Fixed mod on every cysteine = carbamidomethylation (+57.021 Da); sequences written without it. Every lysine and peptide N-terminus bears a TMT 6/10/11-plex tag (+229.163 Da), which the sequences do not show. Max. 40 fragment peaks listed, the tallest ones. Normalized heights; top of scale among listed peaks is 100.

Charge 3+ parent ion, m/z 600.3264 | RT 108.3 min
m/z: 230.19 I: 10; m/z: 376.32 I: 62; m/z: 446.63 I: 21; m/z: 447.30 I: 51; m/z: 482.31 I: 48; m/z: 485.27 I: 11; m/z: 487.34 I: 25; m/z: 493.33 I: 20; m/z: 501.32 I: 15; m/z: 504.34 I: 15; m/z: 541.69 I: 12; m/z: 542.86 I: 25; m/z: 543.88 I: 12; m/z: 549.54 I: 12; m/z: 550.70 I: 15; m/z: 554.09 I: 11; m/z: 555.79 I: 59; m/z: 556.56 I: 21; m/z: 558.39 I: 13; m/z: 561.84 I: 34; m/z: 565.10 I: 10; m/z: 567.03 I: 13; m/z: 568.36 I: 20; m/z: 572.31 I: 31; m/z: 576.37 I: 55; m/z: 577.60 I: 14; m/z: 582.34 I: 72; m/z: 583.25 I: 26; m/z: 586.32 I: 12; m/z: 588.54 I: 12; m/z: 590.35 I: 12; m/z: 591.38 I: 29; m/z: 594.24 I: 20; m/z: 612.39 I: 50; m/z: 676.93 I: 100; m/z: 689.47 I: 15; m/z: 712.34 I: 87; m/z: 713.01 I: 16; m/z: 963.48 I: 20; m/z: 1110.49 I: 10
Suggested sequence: DTEAVM[Oxidation]AFLEAK (high)
Modifications: oxidation on M6; Molecular formula: C74[13C]8H133N15[15N]2O25S; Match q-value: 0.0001; Source protein: Centrosomal protein of 170 kDa (CEP170, Q5SW79); Protein's organism: Homo sapiens; Measured neutral mass: 1797.957 Da
Peaks accounted for:
  676.93 b10(2+)
  712.34 b11(2+)
  376.32 y1
  555.79 b8(2+)
  576.37 y3
  447.30 y2
  612.39 b9(2+)
  482.31 b7(2+)
  446.63 b6(2+)
  568.36 y8-18(2+)
  963.48 b7
  689.47 y4
  558.39 y3-18
  1110.49 b8

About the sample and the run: The sample was taken from Homo sapiens. Conditions of this sample: fraction: 5. The digestion used trypsin. Instrument: Orbitrap Fusion Lumos; fragmentation: CID. Fragment m/z values are accurate only to about 0.5.